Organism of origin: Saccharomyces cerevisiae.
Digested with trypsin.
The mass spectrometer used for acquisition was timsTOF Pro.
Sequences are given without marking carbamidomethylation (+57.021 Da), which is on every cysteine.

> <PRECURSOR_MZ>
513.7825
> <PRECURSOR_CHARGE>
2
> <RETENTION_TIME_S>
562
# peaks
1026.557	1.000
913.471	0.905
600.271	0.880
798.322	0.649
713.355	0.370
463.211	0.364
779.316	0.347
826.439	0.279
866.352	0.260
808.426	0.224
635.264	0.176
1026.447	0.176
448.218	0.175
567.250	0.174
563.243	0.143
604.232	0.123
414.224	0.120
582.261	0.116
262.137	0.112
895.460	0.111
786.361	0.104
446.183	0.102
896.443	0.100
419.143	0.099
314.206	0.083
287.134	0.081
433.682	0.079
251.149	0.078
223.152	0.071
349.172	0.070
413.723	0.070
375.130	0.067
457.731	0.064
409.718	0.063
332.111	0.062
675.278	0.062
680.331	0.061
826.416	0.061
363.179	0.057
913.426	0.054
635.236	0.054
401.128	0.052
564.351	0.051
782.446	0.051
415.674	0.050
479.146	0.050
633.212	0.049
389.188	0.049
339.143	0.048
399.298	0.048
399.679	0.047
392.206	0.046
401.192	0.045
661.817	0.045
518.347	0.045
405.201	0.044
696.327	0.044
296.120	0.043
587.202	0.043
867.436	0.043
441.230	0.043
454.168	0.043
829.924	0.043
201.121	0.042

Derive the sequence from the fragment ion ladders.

The precursor m/z of 513.7825 at charge 2+ translates to a neutral mass of 1025.550 Da.

In the y series, reading runs from the C-terminus and begins at water plus a proton (19.018):
y2 262.137: +243.119 = tentatively D + K, or G + W, or R + S, order unknown
y3 349.172: +87.035 = S
y4 463.211: +114.039 = N
y5 600.271: +137.060 = H
y6 713.355: +113.084 = L/I
y7 826.439: +113.084 = L/I
y8 913.471: +87.032 = S
Remaining mass between the last y ion and MH+: 113.09 = L/I

Beginning at a proton (1.007), read the b ions from the N-terminus:
b2 201.121: +200.114 = tentatively L/I + S, or T + V, order unknown
b3 314.206: +113.085 = L/I
b5 564.351: +250.145 = tentatively H + L/I, order unknown

Result: LSLLHNS{243.119}, incomplete where a mass is shown. L = Leu or Ile.

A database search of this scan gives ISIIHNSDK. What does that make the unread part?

DK accounts for the 243.119 gap (calc. 243.122).
Whole peptide: calculated 1025.551 Da, measured 1025.550.

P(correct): 0.99
Matched peaks:
y2	262.14
y3	349.17
y4	463.21
y5	600.27
y6	713.36
y7	826.44
y7²⁺	413.72
y8	913.47
b2	201.12
b3	314.21
b5	564.35
y4-NH3	446.18
y5-H2O	582.26
y6-NH3	696.33
y7-H2O	808.43
y8-H2O	895.46
y8-NH3	896.44
parent	1026.56
internal-IH	251.15
internal-HNS	339.14
internal-HNSD	454.17